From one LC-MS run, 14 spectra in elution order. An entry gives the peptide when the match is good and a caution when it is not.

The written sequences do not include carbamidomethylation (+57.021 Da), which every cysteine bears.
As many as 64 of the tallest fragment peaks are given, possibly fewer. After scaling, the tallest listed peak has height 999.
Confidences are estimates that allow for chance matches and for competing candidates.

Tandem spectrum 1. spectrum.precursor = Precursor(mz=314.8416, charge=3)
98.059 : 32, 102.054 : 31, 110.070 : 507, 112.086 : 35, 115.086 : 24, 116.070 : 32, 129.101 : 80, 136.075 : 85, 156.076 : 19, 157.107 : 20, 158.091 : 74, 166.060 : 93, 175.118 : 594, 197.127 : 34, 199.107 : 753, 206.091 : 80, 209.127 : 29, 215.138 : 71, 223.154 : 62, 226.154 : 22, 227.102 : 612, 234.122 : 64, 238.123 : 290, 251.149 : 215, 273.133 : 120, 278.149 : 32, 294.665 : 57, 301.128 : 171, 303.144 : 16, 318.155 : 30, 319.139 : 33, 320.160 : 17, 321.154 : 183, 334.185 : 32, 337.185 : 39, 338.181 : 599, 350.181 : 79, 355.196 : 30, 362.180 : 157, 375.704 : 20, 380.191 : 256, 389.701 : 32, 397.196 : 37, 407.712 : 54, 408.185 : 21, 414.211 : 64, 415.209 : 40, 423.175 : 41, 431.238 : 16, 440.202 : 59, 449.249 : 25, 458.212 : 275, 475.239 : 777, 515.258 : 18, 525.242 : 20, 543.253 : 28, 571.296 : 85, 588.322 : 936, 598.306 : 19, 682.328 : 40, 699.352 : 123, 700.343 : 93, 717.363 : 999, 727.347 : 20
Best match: KPEIHYR
Posterior probability: 99%
Theoretical neutral mass: 941.5083 Da | Precursor mass error: -5.6 ppm | Protein's organism: Flavobacterium johnsoniae | Neutral mass: 941.503 Da
Ions assigned: y1 at 175.12, y2 at 338.18, y3 at 475.24, y3++ at 238.12, y4 at 588.32, y4++ at 294.67, y5 at 717.36, y6++ at 407.71, b2 at 226.15, b3 at 355.20, y1-H2O at 157.11, y1-NH3 at 158.09, y2-NH3 at 321.15, y3-NH3 at 458.21, y4-NH3 at 571.30, y5-H2O at 699.35, y5-NH3 at 700.34, y5-H2O++ at 350.18, b2-NH3 at 209.13, b3-H2O at 337.19, int. PE-CO at 199.11, int. IH-CO at 223.15, int. PE at 227.10, int. IH at 251.15, int. HY-CO at 273.13, int. HY at 301.13, int. EIH-H2O at 362.18, int. EIH at 380.19, int. IHY at 414.21, int. EIHY at 543.25, imm(E) at 102.05, imm(H) at 110.07, imm(R-NH3) at 112.09, imm(Y) at 136.08

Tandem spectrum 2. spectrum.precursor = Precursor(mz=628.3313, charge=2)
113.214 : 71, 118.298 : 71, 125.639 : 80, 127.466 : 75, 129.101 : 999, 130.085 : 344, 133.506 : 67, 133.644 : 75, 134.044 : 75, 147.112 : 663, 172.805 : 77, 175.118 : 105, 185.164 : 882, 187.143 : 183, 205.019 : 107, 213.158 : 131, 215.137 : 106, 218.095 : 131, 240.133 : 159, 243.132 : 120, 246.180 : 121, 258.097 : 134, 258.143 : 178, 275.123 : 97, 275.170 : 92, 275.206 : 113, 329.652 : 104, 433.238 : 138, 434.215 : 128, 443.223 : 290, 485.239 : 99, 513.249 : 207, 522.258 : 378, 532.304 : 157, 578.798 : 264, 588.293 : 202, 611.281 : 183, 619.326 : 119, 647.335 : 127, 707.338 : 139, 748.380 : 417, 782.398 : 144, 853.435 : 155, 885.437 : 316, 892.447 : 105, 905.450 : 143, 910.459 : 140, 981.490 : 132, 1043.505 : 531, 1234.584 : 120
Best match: VIGTHTDVSAQK
Posterior probability: 99%
Theoretical neutral mass: 1254.6568 Da | Precursor mass error: -7.0 ppm | Protein's organism: Flavobacterium johnsoniae | Neutral mass: 1254.648 Da
Ions assigned: y1 at 147.11, y2 at 275.17, y4 at 433.24, y5 at 532.30, y6 at 647.34, y7 at 748.38, y8 at 885.44, y8++ at 443.22, y10 at 1043.51, y10++ at 522.26, y11++ at 578.80, b2 at 213.16, b9 at 910.46, b10 at 981.49, y1-H2O at 129.10, y1-NH3 at 130.09, y2-NH3 at 258.14, y8-H2O++ at 434.22, y10-H2O++ at 513.25, b9-H2O at 892.45, a2 at 185.16, precursor-H2O++ at 619.33

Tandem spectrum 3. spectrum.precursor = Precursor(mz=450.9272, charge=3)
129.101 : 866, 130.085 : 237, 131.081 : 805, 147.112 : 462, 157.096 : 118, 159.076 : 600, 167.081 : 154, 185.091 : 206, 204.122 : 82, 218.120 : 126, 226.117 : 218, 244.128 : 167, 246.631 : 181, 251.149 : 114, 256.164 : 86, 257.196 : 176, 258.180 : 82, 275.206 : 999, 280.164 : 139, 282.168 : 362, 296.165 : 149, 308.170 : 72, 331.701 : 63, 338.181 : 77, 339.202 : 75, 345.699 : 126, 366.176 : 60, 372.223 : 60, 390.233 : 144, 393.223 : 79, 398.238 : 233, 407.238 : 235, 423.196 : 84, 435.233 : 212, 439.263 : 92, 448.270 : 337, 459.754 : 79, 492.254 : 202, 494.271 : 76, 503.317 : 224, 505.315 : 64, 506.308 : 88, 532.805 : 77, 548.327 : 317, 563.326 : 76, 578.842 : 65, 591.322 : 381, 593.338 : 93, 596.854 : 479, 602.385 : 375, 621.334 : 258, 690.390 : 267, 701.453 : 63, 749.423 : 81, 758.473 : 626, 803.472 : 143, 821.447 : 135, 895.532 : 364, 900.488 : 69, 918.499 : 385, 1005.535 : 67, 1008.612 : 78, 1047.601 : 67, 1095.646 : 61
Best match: ASPSLHGVVLDKK
Posterior probability: 99%
Theoretical neutral mass: 1349.7667 Da | Precursor mass error: -5.1 ppm | Protein's organism: Flavobacterium johnsoniae | Neutral mass: 1349.760 Da
Ions assigned: y1 at 147.11, y2 at 275.21, y3 at 390.23, y4 at 503.32, y5 at 602.39, y6 at 701.45, y7 at 758.47, y8 at 895.53, y8++ at 448.27, y9 at 1008.61, y10 at 1095.65, y10++ at 548.33, y11++ at 596.85, y11+++ at 398.24, b2 at 159.08, y1-H2O at 129.10, y1-NH3 at 130.09, y2-H2O at 257.20, y2-NH3 at 258.18, y3-H2O at 372.22, y8-H2O++ at 439.26, a2 at 131.08, int. GV at 157.10, int. SP-H2O at 167.08, int. SP at 185.09, int. DK at 244.13, int. LH at 251.15, int. GVV at 256.16, int. LHG at 308.17, int. SLH at 338.18, int. HGVV at 393.22, int. LHGV at 407.24, int. PSLH at 435.23, int. PSLHG at 492.25, int. PSLHGV at 591.32

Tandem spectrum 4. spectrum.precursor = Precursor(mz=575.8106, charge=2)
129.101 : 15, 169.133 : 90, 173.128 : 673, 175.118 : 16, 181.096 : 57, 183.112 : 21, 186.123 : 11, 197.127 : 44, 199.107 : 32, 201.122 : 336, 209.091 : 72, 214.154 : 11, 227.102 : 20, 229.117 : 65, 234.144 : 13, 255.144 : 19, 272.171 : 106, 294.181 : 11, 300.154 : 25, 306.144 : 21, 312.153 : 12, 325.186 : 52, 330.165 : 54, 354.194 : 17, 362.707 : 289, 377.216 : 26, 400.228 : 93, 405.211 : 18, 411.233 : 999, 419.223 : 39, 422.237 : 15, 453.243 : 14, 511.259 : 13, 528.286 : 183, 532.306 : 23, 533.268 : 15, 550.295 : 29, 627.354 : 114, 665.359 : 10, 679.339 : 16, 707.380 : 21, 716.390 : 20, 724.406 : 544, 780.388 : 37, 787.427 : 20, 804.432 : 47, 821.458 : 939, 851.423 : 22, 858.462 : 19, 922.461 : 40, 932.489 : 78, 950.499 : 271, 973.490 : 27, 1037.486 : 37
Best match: TVEPPVQQPR
Posterior probability: 99%
Theoretical neutral mass: 1149.6142 Da | Precursor mass error: -6.6 ppm | Protein's organism: Flavobacterium johnsoniae | Neutral mass: 1149.607 Da
Ions assigned: y1 at 175.12, y2 at 272.17, y3 at 400.23, y4 at 528.29, y5 at 627.35, y6 at 724.41, y6++ at 362.71, y7 at 821.46, y7++ at 411.23, y8 at 950.50, b2 at 201.12, b3 at 330.17, y2-NH3 at 255.14, y4-NH3 at 511.26, y6-NH3 at 707.38, y6-NH3++ at 354.19, y7-NH3 at 804.43, y8-H2O at 932.49, b2-H2O at 183.11, b3-H2O at 312.15, a2 at 173.13, int. PV-CO at 169.13, int. PV at 197.13, int. EP-CO at 199.11, int. EP-H2O at 209.09, int. EP at 227.10, int. VE at 229.12, int. PPV at 294.18, int. PVQ at 325.19, int. PPVQ at 422.24, int. PVQQ at 453.24, int. PPVQQ at 550.30

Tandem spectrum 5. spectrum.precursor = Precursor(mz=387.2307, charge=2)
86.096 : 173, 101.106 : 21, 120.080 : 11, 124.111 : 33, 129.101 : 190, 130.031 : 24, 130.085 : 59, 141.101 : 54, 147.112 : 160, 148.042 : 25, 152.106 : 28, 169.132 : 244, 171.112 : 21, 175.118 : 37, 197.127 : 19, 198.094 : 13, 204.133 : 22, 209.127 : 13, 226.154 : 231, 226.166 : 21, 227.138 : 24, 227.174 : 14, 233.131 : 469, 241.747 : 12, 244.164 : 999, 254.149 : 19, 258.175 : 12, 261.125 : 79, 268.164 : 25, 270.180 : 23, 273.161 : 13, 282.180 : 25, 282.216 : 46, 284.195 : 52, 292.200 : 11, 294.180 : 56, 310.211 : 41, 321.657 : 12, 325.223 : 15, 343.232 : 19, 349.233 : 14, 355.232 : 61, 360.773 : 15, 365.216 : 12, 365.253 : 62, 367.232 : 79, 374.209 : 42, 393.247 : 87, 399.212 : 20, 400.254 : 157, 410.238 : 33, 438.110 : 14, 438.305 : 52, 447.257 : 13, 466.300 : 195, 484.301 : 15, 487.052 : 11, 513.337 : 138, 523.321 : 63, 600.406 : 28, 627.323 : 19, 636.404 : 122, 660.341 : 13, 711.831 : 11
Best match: M(ox)IIGVPK
Posterior probability: 99%
Theoretical neutral mass: 772.4517 Da | Precursor mass error: -6.3 ppm | Protein's organism: Flavobacterium johnsoniae | Neutral mass: 772.447 Da
Ions assigned: y1 at 147.11, y2 at 244.16, y3 at 343.23, y4 at 400.25, y5 at 513.34, b2 at 261.13, b3 at 374.21, y1-H2O at 129.10, y1-NH3 at 130.09, y2-H2O at 226.15, y2-NH3 at 227.14, y3-H2O at 325.22, b2-CH4SO at 197.13, b3-CH4SO at 310.21, b4-CH4SO at 367.23, b5-CH4SO at 466.30, a2 at 233.13, precursor-CH4SO++ at 355.23, int. IG at 171.11, int. II at 227.17, int. GVP at 254.15, int. IGV at 270.18, int. IIG at 284.20, imm(L/I) at 86.10, imm(K) at 101.11

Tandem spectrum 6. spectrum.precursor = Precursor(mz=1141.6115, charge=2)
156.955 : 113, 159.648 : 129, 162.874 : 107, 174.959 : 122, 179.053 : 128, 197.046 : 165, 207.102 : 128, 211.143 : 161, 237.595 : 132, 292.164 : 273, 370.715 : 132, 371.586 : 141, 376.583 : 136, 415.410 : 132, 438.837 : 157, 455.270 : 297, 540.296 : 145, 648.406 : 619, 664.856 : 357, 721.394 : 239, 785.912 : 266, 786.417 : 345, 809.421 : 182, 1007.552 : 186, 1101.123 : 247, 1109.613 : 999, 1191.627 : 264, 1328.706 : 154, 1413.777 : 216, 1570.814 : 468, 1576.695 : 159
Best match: RQAVPQEVVTM(ox)HIEPLYKK
Posterior probability: 60%
Neutral mass: 2281.208 Da
Ions assigned: y5 at 648.41, b4 at 455.27, b7 at 809.42, b9 at 1007.55, b12-CH4SO at 1328.71

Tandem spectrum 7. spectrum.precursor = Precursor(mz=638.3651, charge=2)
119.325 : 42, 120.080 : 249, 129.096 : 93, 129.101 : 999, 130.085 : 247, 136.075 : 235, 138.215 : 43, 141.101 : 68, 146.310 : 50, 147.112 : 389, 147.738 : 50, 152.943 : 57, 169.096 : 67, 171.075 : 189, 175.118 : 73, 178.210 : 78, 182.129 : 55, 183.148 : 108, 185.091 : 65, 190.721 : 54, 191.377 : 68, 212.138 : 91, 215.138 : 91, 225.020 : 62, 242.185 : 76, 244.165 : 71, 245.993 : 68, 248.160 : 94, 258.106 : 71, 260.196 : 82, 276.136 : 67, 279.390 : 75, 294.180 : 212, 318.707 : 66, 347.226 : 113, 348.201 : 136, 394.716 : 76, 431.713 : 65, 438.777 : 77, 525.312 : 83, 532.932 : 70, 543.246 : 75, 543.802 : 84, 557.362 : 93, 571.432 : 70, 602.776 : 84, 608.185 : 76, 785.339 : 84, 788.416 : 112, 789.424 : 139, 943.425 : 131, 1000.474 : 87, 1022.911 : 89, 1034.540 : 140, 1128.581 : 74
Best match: KLAENYPISIK
Posterior probability: 99%
Theoretical neutral mass: 1274.7234 Da | Precursor mass error: -6.1 ppm | Protein's organism: Flavobacterium johnsoniae | Neutral mass: 1274.716 Da
Ions assigned: y1 at 147.11, y2 at 260.20, y3 at 347.23, y5 at 557.36, y9 at 1034.54, b2 at 242.19, y1-H2O at 129.10, y1-NH3 at 130.09, imm(Y) at 136.08

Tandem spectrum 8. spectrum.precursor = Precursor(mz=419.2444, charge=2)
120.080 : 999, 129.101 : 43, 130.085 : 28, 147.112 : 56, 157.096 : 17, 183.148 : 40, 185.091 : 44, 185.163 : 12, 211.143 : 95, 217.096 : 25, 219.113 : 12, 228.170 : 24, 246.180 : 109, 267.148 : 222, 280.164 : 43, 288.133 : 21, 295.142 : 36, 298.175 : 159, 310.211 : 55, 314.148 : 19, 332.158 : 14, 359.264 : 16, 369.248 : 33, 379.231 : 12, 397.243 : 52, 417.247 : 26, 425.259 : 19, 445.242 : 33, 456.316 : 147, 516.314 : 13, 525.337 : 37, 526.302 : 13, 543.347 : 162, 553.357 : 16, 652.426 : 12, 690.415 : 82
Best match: FFSPLVK
Posterior probability: 99%
Theoretical neutral mass: 836.4796 Da | Precursor mass error: -6.4 ppm | Protein's organism: Flavobacterium johnsoniae | Neutral mass: 836.474 Da
Ions assigned: y1 at 147.11, y2 at 246.18, y3 at 359.26, y4 at 456.32, y5 at 543.35, y6 at 690.42, b2 at 295.14, y1-H2O at 129.10, y1-NH3 at 130.09, y2-H2O at 228.17, y5-H2O at 525.34, a2 at 267.15, int. SP-CO at 157.10, int. PL-CO at 183.15, int. SP at 185.09, int. PL at 211.14, int. SPL-H2O at 280.16, int. SPL at 298.18, int. PLV at 310.21, int. FSP-H2O at 314.15, int. FSP at 332.16, int. SPLV at 397.24, int. FSPL at 445.24, imm(F) at 120.08

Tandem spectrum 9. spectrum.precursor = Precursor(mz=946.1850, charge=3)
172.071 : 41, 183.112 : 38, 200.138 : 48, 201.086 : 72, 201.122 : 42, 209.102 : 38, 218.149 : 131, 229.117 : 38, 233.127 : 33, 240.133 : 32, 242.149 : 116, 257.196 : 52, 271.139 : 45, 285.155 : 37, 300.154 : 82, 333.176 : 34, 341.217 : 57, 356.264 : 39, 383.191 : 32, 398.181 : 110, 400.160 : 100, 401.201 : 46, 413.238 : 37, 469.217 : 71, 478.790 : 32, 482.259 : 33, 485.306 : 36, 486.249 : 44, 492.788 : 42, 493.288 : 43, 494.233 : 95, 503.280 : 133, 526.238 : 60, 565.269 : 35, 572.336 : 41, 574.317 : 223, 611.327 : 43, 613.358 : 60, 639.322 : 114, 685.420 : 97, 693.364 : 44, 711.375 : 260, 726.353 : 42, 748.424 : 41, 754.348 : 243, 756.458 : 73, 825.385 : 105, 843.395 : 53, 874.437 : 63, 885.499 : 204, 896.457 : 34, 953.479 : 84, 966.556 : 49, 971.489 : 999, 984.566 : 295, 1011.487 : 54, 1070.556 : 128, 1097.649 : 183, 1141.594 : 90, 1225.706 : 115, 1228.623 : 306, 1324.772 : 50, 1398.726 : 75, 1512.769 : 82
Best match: KKVESIAEVLQVNGISAVPYHAGLDAK
Posterior probability: 99%
Theoretical neutral mass: 2835.5494 Da | Precursor mass error: -5.7 ppm | Protein's organism: Flavobacterium johnsoniae | Neutral mass: 2835.533 Da
Ions assigned: y2 at 218.15, y3 at 333.18, y5 at 503.28, y6 at 574.32, y7 at 711.38, y8 at 874.44, y9 at 971.49, y9++ at 486.25, y10 at 1070.56, y11 at 1141.59, y12 at 1228.62, y14 at 1398.73, y15 at 1512.77, b2 at 257.20, b3 at 356.26, b4 at 485.31, b5 at 572.34, b6 at 685.42, b7 at 756.46, b8 at 885.50, b9 at 984.57, b9++ at 492.79, b10 at 1097.65, b11 at 1225.71, b11++ at 613.36, b12 at 1324.77, b14++ at 748.42, y2-H2O at 200.14, y2-NH3 at 201.12, y7-H2O at 693.36, y9-H2O at 953.48, b9-H2O at 966.56, int. NG at 172.07, int. AE at 201.09, int. HA at 209.10, int. VE at 229.12, int. LQ at 242.15, int. VNG at 271.14, int. NGI at 285.16, int. AEV at 300.15, int. VLQ at 341.22, int. PYH at 398.18, int. ESIA at 401.20, int. IAEV at 413.24, int. PYHA at 469.22, int. PYHAG at 526.24, int. PYHAGL at 639.32, b9++ isotope at 493.29

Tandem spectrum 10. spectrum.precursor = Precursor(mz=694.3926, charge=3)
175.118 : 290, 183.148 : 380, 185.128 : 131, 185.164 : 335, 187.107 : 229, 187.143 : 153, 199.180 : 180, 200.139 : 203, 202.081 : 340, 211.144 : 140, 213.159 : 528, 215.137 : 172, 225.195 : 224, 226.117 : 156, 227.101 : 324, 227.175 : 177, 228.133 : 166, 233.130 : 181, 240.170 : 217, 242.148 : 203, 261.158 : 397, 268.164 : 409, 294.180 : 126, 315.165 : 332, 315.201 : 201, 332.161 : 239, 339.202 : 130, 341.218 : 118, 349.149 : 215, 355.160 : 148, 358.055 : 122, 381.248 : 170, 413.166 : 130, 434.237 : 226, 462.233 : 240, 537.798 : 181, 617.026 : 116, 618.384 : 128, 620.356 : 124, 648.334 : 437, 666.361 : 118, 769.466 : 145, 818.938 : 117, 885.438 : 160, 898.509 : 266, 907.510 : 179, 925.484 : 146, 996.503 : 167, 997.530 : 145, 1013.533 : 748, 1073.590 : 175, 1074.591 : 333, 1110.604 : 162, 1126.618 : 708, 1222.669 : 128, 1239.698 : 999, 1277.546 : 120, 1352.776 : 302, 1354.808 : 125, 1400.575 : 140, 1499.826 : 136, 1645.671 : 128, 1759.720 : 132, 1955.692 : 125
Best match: GPIFSNLILIDEINRAPAK
Posterior probability: 90%
Theoretical neutral mass: 2080.1681 Da | Precursor mass error: -5.8 ppm | Protein's organism: Flavobacterium johnsoniae | Neutral mass: 2080.156 Da
Ions assigned: y3 at 315.20, y7 at 769.47, y8 at 898.51, y9 at 1013.53, y10 at 1126.62, y11 at 1239.70, y11++ at 620.36, y12 at 1352.78, y16++ at 907.51, b3 at 268.16, y2-H2O at 200.14, y9-NH3 at 996.50, y11-NH3 at 1222.67, a3 at 240.17, int. SNL at 315.17, int. NLI at 341.22, int. FSN at 349.15, int. IFSN at 462.23

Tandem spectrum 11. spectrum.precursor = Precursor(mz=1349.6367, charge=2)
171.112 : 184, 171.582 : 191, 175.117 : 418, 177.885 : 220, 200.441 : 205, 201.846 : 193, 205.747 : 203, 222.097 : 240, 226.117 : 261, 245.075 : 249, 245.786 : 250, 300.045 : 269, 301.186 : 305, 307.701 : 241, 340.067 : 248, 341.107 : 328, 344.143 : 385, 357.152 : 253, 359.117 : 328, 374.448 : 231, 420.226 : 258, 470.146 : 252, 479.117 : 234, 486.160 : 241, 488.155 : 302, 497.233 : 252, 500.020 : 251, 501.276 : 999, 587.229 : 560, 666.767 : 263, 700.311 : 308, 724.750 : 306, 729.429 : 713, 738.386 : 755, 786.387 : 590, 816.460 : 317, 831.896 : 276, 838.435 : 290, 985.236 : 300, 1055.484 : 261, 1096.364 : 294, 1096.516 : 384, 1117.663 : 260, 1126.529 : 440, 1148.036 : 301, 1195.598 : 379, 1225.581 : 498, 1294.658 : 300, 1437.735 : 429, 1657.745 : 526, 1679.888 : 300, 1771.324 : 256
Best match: ENDEVIILDPSYDSYESPVLLCK
Posterior probability: 90%
Theoretical neutral mass: 2697.2731 Da | Precursor mass error: -5.3 ppm | Protein's organism: Flavobacterium johnsoniae | Neutral mass: 2697.259 Da
Ions assigned: y3 at 420.23, y6 at 729.43, y7 at 816.46, y10 at 1195.60, b3 at 359.12, b4 at 488.16, b5 at 587.23, b6 at 700.31, b11 at 1225.58, b3-H2O at 341.11, b4-H2O at 470.15, int. DEV at 344.14

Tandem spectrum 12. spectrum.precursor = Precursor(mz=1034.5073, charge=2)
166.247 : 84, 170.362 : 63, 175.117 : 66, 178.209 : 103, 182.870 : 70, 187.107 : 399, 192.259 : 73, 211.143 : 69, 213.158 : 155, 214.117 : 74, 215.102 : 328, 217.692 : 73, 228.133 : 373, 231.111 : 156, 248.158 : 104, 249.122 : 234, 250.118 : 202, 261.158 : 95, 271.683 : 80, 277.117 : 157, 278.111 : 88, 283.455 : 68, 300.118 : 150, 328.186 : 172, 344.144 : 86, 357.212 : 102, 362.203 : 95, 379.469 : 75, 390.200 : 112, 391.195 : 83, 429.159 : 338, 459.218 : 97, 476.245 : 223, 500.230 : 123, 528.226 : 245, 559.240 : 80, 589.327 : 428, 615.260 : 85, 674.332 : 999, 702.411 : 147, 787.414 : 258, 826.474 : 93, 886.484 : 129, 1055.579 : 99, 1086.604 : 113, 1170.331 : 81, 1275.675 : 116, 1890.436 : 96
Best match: DVINYFDDGDVLILNNTK
Posterior probability: 90%
Theoretical neutral mass: 2067.0161 Da | Precursor mass error: -7.7 ppm | Protein's organism: Flavobacterium johnsoniae | Neutral mass: 2067.000 Da
Ions assigned: y2 at 248.16, y3 at 362.20, y4 at 476.25, y5 at 589.33, y6 at 702.41, y10 at 1086.60, b2 at 215.10, b3 at 328.19, y4-NH3 at 459.22, a2 at 187.11, int. INY at 391.20

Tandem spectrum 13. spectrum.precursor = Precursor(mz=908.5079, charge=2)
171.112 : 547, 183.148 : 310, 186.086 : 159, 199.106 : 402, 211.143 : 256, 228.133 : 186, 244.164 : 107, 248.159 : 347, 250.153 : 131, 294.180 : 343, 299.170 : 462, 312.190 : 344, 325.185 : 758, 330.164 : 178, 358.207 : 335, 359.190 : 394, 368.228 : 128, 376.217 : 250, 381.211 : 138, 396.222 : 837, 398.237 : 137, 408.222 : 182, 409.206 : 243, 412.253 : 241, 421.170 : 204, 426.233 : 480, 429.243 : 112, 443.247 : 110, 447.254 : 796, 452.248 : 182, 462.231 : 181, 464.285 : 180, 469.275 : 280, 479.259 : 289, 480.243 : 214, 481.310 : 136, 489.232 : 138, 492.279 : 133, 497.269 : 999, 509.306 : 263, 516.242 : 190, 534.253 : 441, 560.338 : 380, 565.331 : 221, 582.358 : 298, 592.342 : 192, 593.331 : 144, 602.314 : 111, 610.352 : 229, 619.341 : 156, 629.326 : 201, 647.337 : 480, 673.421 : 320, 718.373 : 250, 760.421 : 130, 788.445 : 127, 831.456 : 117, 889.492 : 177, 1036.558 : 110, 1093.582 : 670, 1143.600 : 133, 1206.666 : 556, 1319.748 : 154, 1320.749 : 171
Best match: TPLNAIIGFTDLLAQTK
Posterior probability: 99%
Theoretical neutral mass: 1815.0142 Da | Precursor mass error: -7.1 ppm | Protein's organism: Flavobacterium johnsoniae | Neutral mass: 1815.001 Da
Ions assigned: y2 at 248.16, y3 at 376.22, y4 at 447.25, y5 at 560.34, y6 at 673.42, y7 at 788.45, y8 at 889.49, y9 at 1036.56, y10 at 1093.58, y11 at 1206.67, y12 at 1319.75, b2 at 199.11, b3 at 312.19, b4 at 426.23, b5 at 497.27, b6 at 610.35, b11 at 1143.60, y3-H2O at 358.21, y3-NH3 at 359.19, y4-H2O at 429.24, b3-H2O at 294.18, b4-H2O at 408.22, b4-NH3 at 409.21, b5-H2O at 479.26, b5-NH3 at 480.24, b6-H2O at 592.34, b6-NH3 at 593.33, a2 at 171.11, a4 at 398.24, a5 at 469.28, a6 at 582.36, int. PL-CO at 183.15, int. NA at 186.09, int. PL at 211.14, int. LN at 228.13, int. LNA at 299.17, int. PLN at 325.19, int. TDL at 330.16, int. PLNA at 396.22, int. LNAI at 412.25, int. GFTD at 421.17, int. TDLL at 443.25, int. PLNAI at 509.31, y12 isotope at 1320.75

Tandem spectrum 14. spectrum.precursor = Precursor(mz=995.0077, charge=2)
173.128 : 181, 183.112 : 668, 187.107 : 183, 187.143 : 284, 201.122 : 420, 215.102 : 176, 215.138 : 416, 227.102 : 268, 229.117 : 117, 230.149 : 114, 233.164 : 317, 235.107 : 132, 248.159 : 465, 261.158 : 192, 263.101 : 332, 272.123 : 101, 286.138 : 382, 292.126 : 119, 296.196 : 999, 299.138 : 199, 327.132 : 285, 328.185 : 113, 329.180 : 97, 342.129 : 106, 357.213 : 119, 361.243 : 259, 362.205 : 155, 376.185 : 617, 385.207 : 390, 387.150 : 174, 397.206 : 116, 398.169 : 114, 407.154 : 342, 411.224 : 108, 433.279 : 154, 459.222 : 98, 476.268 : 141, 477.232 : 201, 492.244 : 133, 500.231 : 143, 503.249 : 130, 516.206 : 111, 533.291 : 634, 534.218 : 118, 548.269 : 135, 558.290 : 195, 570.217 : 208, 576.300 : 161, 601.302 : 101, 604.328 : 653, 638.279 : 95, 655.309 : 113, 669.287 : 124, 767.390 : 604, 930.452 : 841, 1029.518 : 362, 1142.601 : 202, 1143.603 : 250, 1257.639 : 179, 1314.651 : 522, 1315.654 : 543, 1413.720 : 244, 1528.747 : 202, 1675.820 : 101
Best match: VTLFDVGDLVYYAGDITK
Posterior probability: 99%
Theoretical neutral mass: 1988.0143 Da | Precursor mass error: -6.7 ppm | Protein's organism: Flavobacterium johnsoniae | Neutral mass: 1988.001 Da
Ions assigned: y2 at 248.16, y3 at 361.24, y4 at 476.27, y5 at 533.29, y6 at 604.33, y7 at 767.39, y8 at 930.45, y9 at 1029.52, y10 at 1142.60, y11 at 1257.64, y12 at 1314.65, y13 at 1413.72, y14 at 1528.75, y15 at 1675.82, b2 at 201.12, b5 at 576.30, y2-H2O at 230.15, b2-H2O at 183.11, b3-H2O at 296.20, b5-H2O at 558.29, a2 at 173.13, int. DV-CO at 187.11, int. TL-CO at 187.14, int. DV at 215.10, int. TL at 215.14, int. DL at 229.12, int. LF-CO at 233.16, int. YA at 235.11, int. LF at 261.16, int. FD at 263.10, int. DVG at 272.12, int. GDL at 286.14, int. YAG at 292.13, int. YY-CO at 299.14, int. YY at 327.13, int. DLV at 328.19, int. TLF at 362.21, int. LFD at 376.19, int. VGDL at 385.21, int. DVGD at 387.15, int. YYA at 398.17, int. YAGD at 407.15, int. TLFD at 477.23, y10 isotope at 1143.60, y12 isotope at 1315.65

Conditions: Material from Flavobacterium johnsoniae UW101 was analysed. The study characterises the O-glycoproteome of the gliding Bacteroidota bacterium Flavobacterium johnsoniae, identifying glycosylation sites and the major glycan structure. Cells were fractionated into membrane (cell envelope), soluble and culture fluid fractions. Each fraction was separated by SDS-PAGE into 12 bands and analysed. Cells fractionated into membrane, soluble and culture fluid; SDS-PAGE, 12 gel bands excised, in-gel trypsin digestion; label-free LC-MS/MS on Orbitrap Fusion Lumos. Sample conditions: strain: UW101; material: soluble fraction; extract: SDS-PAGE gel bands, trypsin digest. The proteins underwent trypsin digestion. The mass spectrometer used for acquisition was Orbitrap Fusion Lumos.